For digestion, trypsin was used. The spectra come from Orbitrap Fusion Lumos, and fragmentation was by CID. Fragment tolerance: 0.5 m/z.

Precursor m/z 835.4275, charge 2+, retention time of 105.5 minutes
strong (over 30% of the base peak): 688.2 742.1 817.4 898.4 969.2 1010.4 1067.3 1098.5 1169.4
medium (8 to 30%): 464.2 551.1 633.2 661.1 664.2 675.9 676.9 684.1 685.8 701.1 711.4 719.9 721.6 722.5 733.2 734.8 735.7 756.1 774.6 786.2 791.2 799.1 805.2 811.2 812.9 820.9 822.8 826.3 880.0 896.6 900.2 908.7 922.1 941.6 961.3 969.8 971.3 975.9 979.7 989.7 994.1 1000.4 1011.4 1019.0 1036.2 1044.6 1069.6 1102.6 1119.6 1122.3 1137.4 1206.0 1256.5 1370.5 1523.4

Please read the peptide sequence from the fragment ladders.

The 2+ precursor ion, m/z 835.4275, has neutral mass 1668.840 Da.

y series, C-terminal residue first, counted from water plus a proton (19.018):
y(n) 464.2: +445.2 = an unassigned stretch
y(n) 551.1: +86.9 = S
y(n) 664.2: +113.1 = L/I
y(n) 811.2: +147.0 = F
y(n) 898.4: +87.2 = S
y(n) 969.2: +70.8 = A
y(n) 1098.5: +129.3 = E
y(n) 1169.4: +70.9 = A
y(n) 1256.5: +87.1 = S
y(n) 1370.5: +114.0 = N
Interval from the last y ion to the full peptide (MH+): 299.3 = a gap that fits A + C(+125.05), or L/I + W (order open)

b ladder, read from the N-terminal end, beginning with a proton (1.007):
b(n) 701.1: +700.1 = an unassigned stretch
b(n) 1119.6: +418.5 = an unassigned stretch
b(n) 1523.4: +403.8 = an unassigned stretch
Subtracting water and the last b ion from MH+: 128.4 = K/Q

The complement of y 464.2 lies 316.7 from b 1523.4: a gap that fits M + W (order open)

From these steps alone: (299.3 Da)NSAEASFLS(316.7 Da)(K/Q). I and L are not distinguished.

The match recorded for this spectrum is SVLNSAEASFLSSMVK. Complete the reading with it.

299.3 Da is SVL, whose residues add up to 299.185.
316.7 Da is SMV, whose residues add up to 317.141.
Its calculated mass is 1668.839 Da, and the precursor gives 1668.840.

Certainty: secure
Matched peaks: 464.2 (y4); 551.1 (y5); 664.2 (y6); 811.2 (y7); 898.4 (y8); 969.2 (y9); 1098.5 (y10); 1169.4 (y11); 1256.5 (y12); 1370.5 (y13); 685.8 (y13++); 742.1 (y14++); 701.1 (b7); 1119.6 (b11); 1523.4 (b15); 684.1 (b7-NH3); 826.3 (precursor-H2O++)